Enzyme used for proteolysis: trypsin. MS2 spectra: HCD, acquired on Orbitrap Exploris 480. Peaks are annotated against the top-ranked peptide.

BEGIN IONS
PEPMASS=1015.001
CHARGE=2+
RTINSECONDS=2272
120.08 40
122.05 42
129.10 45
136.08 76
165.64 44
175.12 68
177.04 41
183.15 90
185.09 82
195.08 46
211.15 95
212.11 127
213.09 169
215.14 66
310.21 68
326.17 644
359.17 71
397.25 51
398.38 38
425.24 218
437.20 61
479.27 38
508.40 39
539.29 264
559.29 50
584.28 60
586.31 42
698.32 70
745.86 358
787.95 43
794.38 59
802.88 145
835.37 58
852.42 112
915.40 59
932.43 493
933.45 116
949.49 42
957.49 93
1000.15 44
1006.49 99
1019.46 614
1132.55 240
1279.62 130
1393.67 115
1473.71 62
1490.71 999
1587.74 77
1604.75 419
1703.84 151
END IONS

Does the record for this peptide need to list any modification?
None to report.

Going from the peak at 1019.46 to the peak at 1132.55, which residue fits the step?
The separation is 113.09, consistent with leucine or isoleucine (L/I) at residue mass 113.08.

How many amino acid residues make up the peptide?
The peptide is 17 residues long.

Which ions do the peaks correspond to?
120.08 Imm-F, 175.12 y(1), 183.15 int(PI-CO), 185.09 a(2), 195.08 b(2)-H2O, 211.15 int(PI), 212.11 int(NP), 213.09 b(2), 310.21 int(PIV), 326.17 b(3), 359.17 int(PNF), 425.24 b(4), 437.20 y(3), 539.29 b(5), 559.29 int(PNFIS), 584.28 y(4), 698.32 y(5), 745.86 y(12)^2+, 794.38 y(13)-NH3^2+, 802.88 y(13)^2+, 835.37 y(6), 852.42 y(14)^2+, 915.40 y(7)-NH3, 932.43 y(7), 957.49 y(16)^2+, 1006.49 prec-NH3^2+, 1019.46 y(8), 1132.55 y(9), 1279.62 y(10), 1393.67 y(11), 1490.71 y(12), 1587.74 y(13)-NH3, 1604.75 y(13), 1703.84 y(14)

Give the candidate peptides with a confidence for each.
1. DPIVNPNFISPHNFMMR, 99%